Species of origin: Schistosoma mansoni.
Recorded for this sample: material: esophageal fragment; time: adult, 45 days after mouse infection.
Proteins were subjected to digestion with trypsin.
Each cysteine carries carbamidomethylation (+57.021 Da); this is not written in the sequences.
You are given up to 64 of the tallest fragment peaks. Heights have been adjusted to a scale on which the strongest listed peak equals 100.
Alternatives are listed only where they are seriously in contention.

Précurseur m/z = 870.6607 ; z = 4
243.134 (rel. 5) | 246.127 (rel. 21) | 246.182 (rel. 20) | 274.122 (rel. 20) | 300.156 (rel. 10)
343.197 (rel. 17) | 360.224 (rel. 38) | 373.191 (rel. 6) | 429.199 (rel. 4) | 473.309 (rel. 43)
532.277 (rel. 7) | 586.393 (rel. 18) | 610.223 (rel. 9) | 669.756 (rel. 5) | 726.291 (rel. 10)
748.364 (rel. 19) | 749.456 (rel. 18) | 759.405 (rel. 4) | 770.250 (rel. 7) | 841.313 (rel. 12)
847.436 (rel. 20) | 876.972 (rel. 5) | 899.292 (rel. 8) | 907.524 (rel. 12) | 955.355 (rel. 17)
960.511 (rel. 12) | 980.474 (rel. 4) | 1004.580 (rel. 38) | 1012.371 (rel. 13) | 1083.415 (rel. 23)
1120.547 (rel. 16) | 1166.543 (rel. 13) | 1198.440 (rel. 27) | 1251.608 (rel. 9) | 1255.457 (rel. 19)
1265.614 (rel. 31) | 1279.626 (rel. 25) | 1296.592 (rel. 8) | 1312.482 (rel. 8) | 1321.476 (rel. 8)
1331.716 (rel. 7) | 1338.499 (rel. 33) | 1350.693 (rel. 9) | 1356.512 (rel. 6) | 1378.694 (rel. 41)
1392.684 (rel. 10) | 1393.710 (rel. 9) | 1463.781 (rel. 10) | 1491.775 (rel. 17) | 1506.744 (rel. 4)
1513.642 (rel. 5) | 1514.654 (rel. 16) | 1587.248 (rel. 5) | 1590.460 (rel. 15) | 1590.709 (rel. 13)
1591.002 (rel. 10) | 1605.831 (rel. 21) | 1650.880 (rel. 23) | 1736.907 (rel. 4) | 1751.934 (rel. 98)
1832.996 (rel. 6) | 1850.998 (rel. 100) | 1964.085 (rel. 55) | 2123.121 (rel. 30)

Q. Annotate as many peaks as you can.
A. 246.182 y2 | 360.224 y3 | 473.309 y4 | 586.393 y5 | 749.456 y6 | 907.524 y8 | 1004.580 y9 | 1331.716 y12 | 1650.880 y14 | 1751.934 y15 | 1850.998 y16 | 1964.085 y17 | 300.156 b3 | 429.199 b4 | 726.291 b6 | 841.313 b7 | 955.355 b8 | 1083.415 b9 | 1198.440 b10 | 1255.457 b11 | 1356.512 b12 | 343.197 y3-NH3 | 1832.996 y16-H2O | 1338.499 b12-H2O | 669.756 b12-H2O^2 | 243.134 int IE | 246.127 int CL-CO | 274.122 int CL | 373.191 int CLV | 532.277 int PGTYI

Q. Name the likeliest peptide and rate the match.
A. ADIECHDNQDGTCLVTYRPTEPGTYIINVK
Posterior probability: 0.99
Could also be: nothing close

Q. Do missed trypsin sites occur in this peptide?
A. It has none.

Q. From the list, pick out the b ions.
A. b3, b4, b6, b7, b8, b9, b10, b11 and b12.

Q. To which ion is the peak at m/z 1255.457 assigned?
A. m/z 1255.457 is assigned as b11, that is, the first 11 residues (ADIECHDNQDG), charge 1+.

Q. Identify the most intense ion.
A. m/z 1850.998 is due to y16, that is, the last 16 residues (VTYRPTEPGTYIINVK), charge 1+.